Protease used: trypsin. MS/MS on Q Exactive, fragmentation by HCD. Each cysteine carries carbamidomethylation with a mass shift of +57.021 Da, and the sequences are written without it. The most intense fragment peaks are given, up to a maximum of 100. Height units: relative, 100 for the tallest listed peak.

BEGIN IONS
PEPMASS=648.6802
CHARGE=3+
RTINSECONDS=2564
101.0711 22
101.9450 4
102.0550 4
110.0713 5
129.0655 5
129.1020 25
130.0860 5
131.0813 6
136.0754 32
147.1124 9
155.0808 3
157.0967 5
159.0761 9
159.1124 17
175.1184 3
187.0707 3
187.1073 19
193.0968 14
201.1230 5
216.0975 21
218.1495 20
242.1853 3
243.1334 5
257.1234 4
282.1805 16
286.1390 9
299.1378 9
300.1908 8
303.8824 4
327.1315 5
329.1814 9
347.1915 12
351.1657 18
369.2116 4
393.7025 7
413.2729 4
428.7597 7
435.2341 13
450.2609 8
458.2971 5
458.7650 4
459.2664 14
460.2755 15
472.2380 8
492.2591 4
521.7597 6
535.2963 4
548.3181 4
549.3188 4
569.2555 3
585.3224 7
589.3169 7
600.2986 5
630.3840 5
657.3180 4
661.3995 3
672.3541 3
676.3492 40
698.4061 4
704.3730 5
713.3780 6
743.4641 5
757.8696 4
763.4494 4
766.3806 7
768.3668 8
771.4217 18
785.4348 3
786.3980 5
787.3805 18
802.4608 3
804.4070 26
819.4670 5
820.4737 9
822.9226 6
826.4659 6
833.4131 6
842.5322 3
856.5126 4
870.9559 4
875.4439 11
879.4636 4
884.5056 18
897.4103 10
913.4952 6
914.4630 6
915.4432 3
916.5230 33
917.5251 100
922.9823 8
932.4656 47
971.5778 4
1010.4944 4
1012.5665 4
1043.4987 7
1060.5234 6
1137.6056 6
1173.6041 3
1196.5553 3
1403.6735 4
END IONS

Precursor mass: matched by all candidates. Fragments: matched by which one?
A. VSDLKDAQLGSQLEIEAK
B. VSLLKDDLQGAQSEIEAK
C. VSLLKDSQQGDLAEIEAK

B
How many b and y ions does each candidate match? 8 for A, 22 for B and 13 for C.

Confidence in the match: 0.99
Peak identities:
y(9): 932.4656
y(6): 676.3492
y(7): 804.4070
y(1)-18: 129.1020
imm. Q: 101.0711
internal QS: 216.0975
y(2): 218.1495
b(2): 187.1073
b(8): 884.5056
y(7)-17: 787.3805
b(7): 771.4217
a(2): 159.1124
b(3)-18: 282.1805
y(4): 460.2755
y(3): 347.1915
y(8): 875.4439
y(3)-18: 329.1814
y(1): 147.1124
internal LKDD: 472.2380
b(3): 300.1908
y(17)^2+: 922.9823
y(14)^2+: 766.3806
y(10)-17: 1043.4987
y(5): 589.3169
y(7)-18^2+: 393.7025
y(15)^2+: 822.9226
y(10): 1060.5234
y(9)-18: 914.4630
y(10)-18^2+: 521.7597
internal GA: 129.0655
y(7)-18: 786.3980
y(2)-17: 201.1230
internal EI: 243.1334
y(1)-17: 130.0860
b(4): 413.2729
b(9): 1012.5665
a(8): 856.5126
b(10)^2+: 535.2963
imm. E: 102.0550
y(14)-17^2+: 757.8696
y(16)^2+: 879.4636
internal QGA: 257.1234
y(16)-17^2+: 870.9559
internal LK: 242.1853
y(11): 1173.6041
y(9)-17: 915.4432